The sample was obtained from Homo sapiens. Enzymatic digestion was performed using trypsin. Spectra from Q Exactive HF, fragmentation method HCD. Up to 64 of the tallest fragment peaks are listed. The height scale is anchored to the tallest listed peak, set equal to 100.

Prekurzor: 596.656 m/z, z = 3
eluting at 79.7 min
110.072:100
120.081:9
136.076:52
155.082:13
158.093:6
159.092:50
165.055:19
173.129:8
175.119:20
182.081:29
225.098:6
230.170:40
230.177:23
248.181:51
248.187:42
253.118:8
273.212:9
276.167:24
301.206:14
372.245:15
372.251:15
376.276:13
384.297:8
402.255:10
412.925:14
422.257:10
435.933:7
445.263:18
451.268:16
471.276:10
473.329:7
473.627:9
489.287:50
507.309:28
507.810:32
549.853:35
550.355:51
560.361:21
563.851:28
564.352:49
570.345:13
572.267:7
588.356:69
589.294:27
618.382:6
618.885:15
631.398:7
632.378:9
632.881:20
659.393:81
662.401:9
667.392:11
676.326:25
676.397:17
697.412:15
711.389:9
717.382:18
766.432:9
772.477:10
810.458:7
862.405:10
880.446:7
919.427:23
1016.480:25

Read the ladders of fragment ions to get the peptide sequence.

Neutral precursor mass: 1786.946 Da, from m/z 596.656 at charge 3+.

y series | from C-terminus | start H2O + H+ (19.018):
y1 175.119: +156.101 = R
y2 276.167: +101.048 = T
y ion 589.294: +313.127 = an open gap
y ion 676.326: +87.032 = S
y ion 862.405: +186.079 = W
y ion 919.427: +57.022 = G
y ion 1016.480: +97.053 = P
Delta mass, final y ion to intact peptide (MH+): 771.47 = an open gap

b series, read from the N-terminus, starting from a proton (1.007):
b1 301.206: +300.199 = A with the terminal +229.16
b2 402.255: +101.049 = T
b3 489.287: +87.032 = S
b4 588.356: +99.069 = V
b5 659.393: +71.037 = A
b6 772.477: +113.084 = L/I

Partial sequence: [+229.1629]-ATSVALPGWS<313.127>TR. L is written for L/I.

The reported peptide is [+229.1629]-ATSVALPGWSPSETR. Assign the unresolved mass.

313.127 = PSE (calculated 313.127)
The peptide's calculated mass is 1786.942 Da.

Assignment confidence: 99%
Peak identities: 659.393 is b5; 588.356 is b4; 489.287 is b3; 159.092 is imm(W); 230.170 is tag ion; 589.294 is y5; 676.326 is y6; 1016.480 is y9; 276.167 is y2; 919.427 is y8; 560.361 is a4; 175.119 is y1; 301.206 is b1; 570.345 is b4-H2O; 862.405 is y7; 471.276 is b3-H2O; 402.255 is b2; 772.477 is b6; 273.212 is a1; 572.267 is y5-NH3; 631.398 is a5; 158.093 is y1-NH3